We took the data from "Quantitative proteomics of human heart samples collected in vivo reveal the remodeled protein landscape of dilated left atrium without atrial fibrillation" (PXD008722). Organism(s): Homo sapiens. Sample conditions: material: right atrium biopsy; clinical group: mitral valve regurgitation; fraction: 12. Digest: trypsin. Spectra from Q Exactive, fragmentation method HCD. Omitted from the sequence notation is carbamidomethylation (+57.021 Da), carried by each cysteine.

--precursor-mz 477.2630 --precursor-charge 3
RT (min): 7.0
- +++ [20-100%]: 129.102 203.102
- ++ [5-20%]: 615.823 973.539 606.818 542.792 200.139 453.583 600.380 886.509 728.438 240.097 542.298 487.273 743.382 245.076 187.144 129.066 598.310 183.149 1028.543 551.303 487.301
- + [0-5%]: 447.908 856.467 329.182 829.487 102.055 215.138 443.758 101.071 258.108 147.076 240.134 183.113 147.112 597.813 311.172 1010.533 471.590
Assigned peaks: 203.102 [y(2)], 487.301 [y(4)], 600.380 [y(5)], 728.438 [y(6)], 829.487 [y(7)], 886.509 [y(8)], 443.758 [y(8)²⁺], 973.539 [y(9)], 487.273 [y(9)²⁺], 551.303 [y(10)²⁺], 615.823 [y(11)²⁺], 453.583 [y(12)³⁺], 200.139 [b(2)], 329.182 [b(3)], 542.298 [y(10)-H2O²⁺], 542.792 [y(10)-NH3²⁺], 606.818 [y(11)-H2O²⁺], 183.113 [b(2)-NH3], 311.172 [b(3)-H2O], 471.590 [precursor-NH3³⁺], 240.097 [int. EQ-H2O], 258.108 [int. EQ], 101.071 [Q immonium], 102.055 [E immonium]
Putative peptide: AKEQSGTQIRKPS
Posterior probability: 0.99
Formula: C59H104N20O21
Precursor error: -0.9 ppm
Explained intensity: 53%
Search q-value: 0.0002
Source protein: Nuclease EXOG, mitochondrial (EXOG, Q9Y2C4)
Residues: 356-368
Taxon: Homo sapiens